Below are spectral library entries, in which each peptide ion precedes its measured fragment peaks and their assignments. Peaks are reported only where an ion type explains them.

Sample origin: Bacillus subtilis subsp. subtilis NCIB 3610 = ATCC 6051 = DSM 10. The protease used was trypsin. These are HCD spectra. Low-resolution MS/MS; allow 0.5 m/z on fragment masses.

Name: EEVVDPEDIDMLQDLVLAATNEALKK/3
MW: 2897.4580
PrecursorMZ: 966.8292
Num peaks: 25
229.16 8 b(4)++
231.09 28 a(2)
259.07 100 b(2)
275.16 10 y(2)
340.09 42 b(3)-H2O
358.15 60 b(3)
359.15 16 b(3) isotope
388.20 7 y(3)
439.14 13 b(4)-H2O
459.18 9 y(4)
529.81 7 y(10)++
572.26 11 b(5)
588.20 8 y(5)
701.15 10 y(19)+++
702.26 11 y(6)
803.43 14 y(7)
804.42 7 y(7) isotope
814.39 11 y(15)++
874.40 17 y(8)
945.47 24 y(9)
946.50 17 y(9) isotope
1058.49 33 y(10)
1156.26 9 b(21)++
1157.60 15 y(11)
1164.43 50 y(21)++
Confidence: 0.99